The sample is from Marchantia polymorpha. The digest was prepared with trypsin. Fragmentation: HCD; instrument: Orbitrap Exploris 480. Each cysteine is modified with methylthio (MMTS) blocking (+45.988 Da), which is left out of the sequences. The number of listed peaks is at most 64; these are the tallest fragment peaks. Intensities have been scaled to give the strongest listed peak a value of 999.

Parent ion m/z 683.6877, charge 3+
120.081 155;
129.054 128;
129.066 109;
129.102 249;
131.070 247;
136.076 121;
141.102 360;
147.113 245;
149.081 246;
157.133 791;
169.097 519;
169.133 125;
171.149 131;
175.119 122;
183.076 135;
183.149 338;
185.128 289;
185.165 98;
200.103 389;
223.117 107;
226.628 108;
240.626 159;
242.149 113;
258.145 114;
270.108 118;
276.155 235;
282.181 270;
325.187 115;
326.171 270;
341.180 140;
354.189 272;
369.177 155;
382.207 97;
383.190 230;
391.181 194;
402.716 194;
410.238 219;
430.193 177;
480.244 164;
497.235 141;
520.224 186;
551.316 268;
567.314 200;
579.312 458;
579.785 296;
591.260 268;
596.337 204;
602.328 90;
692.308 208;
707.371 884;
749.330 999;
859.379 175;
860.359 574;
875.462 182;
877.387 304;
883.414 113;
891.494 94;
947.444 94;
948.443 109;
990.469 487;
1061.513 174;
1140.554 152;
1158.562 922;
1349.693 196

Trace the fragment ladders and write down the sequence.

Precursor (3+) at m/z 683.6877: neutral mass 2048.041 Da.

y ladder, starting at 19.018 for water plus a proton, read from the C-terminus:
y1 147.113: +128.095 = K
y2 276.155: +129.042 = E
y3 391.181: +115.026 = D
y4 520.224: +129.043 = E
y5 591.260: +71.036 = A
y6 692.308: +101.048 = T
y7 749.330: +57.022 = G
y8 877.387: +128.057 = Q
y9 990.469: +113.082 = L/I
y10 1061.513: +71.044 = A
y11 1158.562: +97.049 = P
Mass difference, last y ion to MH+: 890.49 = an unread stretch

b ladder, starting at 1.007 for a proton, read from the N-terminus:
b2 185.128: +184.121 = a gap (could be A + L/I, in either order)
b3 282.181: +97.053 = P
b ion 567.314: +285.133 = a gap (could be E + R, or V + W, in either order)
b ion 891.494: +324.180 = an unread stretch

Sequence with mass gaps: [gap 184.121]P[gap 285.133][gap 324.180]PALQGTAEDEK. Read L as L or I.

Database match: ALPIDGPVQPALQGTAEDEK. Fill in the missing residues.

The gap of 184.121 is AL, calculated 184.121.
The gap of 285.133 is IDG, calculated 285.132.
The gap of 324.180 is PVQ, calculated 324.180.
The whole peptide comes to 2048.043 Da, against 2048.041 measured.

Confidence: 0.99
Annotated peaks: 147.11: y1; 276.16: y2; 391.18: y3; 520.22: y4; 591.26: y5; 692.31: y6; 749.33: y7; 877.39: y8; 990.47: y9; 1061.51: y10; 1158.56: y11; 579.79: y11^2+; 185.13: b2; 282.18: b3; 567.31: b6; 891.49: b9; 129.10: y1-18; 258.15: y2-18; 859.38: y8-18; 860.36: y8-17; 430.19: y8-18^2+; 1140.55: y11-18; 157.13: a2; 141.10: PA-28 internal; 169.10: PA internal; 242.15: LQ internal; 270.11: DGP internal; 325.19: PVQ internal; 326.17: PID internal; 369.18: DGPV internal; 382.21: GPVQ internal; 383.19: PIDG internal; 410.24: QPAL internal; 480.24: PIDGP internal; 579.31: PIDGPV internal